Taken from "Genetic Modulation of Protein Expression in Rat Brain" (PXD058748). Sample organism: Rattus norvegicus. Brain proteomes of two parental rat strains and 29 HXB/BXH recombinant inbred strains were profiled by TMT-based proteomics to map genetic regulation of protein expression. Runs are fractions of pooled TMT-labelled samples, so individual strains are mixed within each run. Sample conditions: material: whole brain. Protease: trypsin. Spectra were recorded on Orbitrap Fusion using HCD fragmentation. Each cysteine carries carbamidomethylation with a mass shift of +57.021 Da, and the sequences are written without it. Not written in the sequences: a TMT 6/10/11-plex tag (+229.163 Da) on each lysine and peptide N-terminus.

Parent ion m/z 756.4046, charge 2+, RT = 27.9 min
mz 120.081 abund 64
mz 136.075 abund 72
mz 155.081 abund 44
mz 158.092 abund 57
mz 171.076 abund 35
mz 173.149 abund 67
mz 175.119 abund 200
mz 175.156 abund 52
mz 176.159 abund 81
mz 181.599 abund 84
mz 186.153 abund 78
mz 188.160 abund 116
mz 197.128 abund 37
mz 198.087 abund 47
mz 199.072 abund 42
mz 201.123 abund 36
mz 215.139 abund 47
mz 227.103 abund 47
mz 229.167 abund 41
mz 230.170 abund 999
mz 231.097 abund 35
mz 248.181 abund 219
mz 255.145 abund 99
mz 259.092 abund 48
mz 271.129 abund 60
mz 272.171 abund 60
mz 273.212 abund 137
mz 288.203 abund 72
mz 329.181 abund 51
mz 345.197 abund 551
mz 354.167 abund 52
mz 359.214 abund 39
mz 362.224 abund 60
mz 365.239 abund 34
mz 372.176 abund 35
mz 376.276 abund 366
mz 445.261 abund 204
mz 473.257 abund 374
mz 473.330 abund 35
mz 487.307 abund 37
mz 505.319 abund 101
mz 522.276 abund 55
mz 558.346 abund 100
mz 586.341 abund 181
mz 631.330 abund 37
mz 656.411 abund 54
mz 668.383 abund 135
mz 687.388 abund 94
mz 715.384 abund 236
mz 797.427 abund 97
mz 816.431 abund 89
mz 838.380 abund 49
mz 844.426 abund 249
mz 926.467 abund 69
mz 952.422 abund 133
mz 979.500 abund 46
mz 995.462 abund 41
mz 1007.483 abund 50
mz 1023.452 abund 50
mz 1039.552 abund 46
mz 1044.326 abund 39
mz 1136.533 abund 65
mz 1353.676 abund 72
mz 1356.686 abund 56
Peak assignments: 136.075 immonium Y | 230.170 intact tag | 231.097 int EE-CO | 259.092 int EE | 345.197 b1 | 354.167 int LEE-H2O | 372.176 int LEE | 376.276 y1 | 445.261 a2 | 473.257 b2 | 487.307 y2-H2O | 505.319 y2 | 558.346 a3 | 586.341 b3 | 668.383 y3 | 687.388 a4 | 715.384 b4 | 797.427 y4 | 816.431 a5 | 844.426 b5 | 926.467 y5 | 979.500 a6 | 1007.483 b6 | 1039.552 y6 | 1136.533 b7
Top candidate: DQLEEYEK [high, 99%]
PTMs: only the fixed ones | Calculated mass: 1510.7921 Da | Precursor mass error: +1.7 ppm | Intensity explained: 62% | Cleavages seen: 7 of 7 | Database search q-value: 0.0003 | Order not fixed by the main ion series: none